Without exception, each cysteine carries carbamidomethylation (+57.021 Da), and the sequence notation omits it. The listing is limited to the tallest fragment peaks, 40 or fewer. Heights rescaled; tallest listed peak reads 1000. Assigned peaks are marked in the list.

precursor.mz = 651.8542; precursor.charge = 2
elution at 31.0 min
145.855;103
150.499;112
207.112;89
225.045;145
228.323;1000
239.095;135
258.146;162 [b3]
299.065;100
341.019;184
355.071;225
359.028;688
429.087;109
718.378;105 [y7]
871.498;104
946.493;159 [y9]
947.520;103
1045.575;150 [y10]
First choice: TGVVDISNANGKK
Certainty: 0.90
Mods: none | Error: -0.1 ppm | Measured neutral mass: 1301.694 Da | Order taken from the database: T1-V3, D5-I6, S7-K13

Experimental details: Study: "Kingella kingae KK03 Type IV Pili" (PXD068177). Sample source (organism): Kingella kingae PYKK081. Experimental condition: strain: KK03; genotype: wild type; material: purified type IV pili; medium: chocolate agar. The proteins underwent trypsin digestion. Data acquired on Orbitrap Exploris 480.